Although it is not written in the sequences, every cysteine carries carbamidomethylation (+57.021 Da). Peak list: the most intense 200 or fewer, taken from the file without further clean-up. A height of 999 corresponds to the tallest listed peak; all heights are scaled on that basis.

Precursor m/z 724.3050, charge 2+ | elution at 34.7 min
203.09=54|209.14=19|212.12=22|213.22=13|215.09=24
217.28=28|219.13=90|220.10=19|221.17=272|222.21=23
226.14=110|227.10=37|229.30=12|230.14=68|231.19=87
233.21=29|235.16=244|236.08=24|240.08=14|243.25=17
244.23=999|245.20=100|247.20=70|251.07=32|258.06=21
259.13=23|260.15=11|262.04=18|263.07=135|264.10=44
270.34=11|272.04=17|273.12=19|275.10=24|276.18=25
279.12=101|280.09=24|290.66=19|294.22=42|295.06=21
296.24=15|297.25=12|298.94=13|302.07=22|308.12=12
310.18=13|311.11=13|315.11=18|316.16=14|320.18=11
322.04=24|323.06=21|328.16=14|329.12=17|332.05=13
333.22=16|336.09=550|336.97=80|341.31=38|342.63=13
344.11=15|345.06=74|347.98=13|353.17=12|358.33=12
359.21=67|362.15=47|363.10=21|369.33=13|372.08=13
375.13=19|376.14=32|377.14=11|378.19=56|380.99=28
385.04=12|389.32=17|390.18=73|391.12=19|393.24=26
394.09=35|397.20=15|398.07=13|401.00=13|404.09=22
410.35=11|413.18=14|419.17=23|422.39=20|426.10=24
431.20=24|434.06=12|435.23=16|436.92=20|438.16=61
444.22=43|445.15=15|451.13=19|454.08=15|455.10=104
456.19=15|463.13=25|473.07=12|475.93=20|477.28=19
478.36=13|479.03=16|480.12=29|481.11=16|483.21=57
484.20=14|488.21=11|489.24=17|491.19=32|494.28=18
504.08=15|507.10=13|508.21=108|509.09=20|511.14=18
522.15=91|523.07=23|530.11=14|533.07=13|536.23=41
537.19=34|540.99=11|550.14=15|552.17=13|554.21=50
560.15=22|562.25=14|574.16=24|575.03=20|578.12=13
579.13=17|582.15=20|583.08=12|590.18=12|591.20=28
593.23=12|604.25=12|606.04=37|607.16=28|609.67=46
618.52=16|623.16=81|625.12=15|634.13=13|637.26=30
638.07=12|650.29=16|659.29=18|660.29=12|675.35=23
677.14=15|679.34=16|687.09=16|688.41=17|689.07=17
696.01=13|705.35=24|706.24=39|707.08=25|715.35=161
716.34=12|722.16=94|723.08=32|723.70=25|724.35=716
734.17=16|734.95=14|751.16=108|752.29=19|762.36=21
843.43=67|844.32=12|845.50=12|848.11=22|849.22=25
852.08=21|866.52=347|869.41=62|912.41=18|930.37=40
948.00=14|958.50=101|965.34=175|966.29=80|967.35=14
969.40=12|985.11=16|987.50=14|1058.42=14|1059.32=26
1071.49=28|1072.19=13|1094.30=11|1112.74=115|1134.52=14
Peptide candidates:
  GYDFVDNDYDPK	high
Matched intensity: 38%
Backbone bonds with an ion: 9 of 11
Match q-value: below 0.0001
Source protein: Minor extracellular protease Vpr (vpr, P29141)
Species: Bacillus subtilis
Neutral mass: 1446.595 Da
Identified fragments: 244.23 y2, 359.21 y3, 522.15 y4, 637.26 y5, 751.16 y6, 866.52 y7, 965.34 y8, 1112.74 y9, 221.17 b2, 336.09 b3, 483.21 b4, 226.14 y2-H2O, 203.09 b2-H2O, 1071.49 b9-H2O, 455.10 a4, 554.21 a5, 715.35 parent-H2O++, 484.20 b4 iso1, 523.07 y4 iso1, 638.07 y5 iso1, 752.29 y6 iso1, 966.29 y8 iso1

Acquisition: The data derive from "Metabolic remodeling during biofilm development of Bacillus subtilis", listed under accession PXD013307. Sample organism: Bacillus subtilis subsp. subtilis NCIB 3610 = ATCC 6051 = DSM 10. The sample: strain: NCIB 3610; material: pellicle biofilm cells; time: 32 h. Protease for the digest: trypsin. Fragmentation was done with HCD. Fragment tolerance: 0.5 m/z.